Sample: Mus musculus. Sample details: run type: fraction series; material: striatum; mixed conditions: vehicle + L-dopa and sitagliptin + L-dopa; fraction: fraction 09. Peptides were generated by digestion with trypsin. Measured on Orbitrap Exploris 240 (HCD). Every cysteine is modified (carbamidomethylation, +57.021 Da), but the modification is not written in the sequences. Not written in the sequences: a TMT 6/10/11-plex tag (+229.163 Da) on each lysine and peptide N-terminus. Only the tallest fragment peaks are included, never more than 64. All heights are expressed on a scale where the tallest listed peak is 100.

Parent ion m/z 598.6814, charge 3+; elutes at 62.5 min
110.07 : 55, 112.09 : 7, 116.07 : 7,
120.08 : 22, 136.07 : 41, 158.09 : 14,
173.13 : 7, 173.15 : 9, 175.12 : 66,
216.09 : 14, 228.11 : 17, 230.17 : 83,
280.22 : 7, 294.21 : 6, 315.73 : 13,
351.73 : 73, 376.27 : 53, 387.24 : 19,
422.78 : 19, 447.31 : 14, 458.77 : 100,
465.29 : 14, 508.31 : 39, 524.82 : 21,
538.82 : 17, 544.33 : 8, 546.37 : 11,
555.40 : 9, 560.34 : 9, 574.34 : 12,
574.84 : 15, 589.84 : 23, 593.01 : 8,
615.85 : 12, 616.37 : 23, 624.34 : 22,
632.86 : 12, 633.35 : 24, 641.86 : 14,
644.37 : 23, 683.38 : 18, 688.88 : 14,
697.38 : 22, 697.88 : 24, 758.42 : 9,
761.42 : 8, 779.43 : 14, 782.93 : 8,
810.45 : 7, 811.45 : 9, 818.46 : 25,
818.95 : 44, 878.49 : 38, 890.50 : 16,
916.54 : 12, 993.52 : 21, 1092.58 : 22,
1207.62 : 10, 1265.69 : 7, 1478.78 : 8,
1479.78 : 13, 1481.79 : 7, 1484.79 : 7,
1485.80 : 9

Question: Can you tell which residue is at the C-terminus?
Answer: Arginine [R].

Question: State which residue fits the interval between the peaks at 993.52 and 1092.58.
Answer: The residue matching the gap of 99.06 is valine (V), residue mass 99.07.

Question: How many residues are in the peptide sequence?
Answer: The peptide is 11 residues long.

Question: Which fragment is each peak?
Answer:
ion	m/z
y1 +R	175.12
y5	616.37
y6 +Y	779.43
y7 +V	878.49
y8 +D	993.52
y9 +V	1092.58
y10 +D	1207.62
b1++ +K	294.21
b2++ +D	351.73
b4 +VD	916.54
b4++	458.77
b5++ +V	508.31
b6++ +Y	589.84
b7 +S	1265.69
b7++	633.35
b8++ +Q	697.38
y1-NH3	158.09
y6-H2O	761.42
b7-H2O++	624.34
SQ internal	216.09
imm R-NH3	112.09
imm Y	136.07
intact tag	230.17
b8++ 13C	697.88

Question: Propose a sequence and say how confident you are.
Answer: {"KDVDVYSQILR": "99%"}

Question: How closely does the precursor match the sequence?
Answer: Calculation gives m/z 598.6890, hence an error of -12.8 ppm.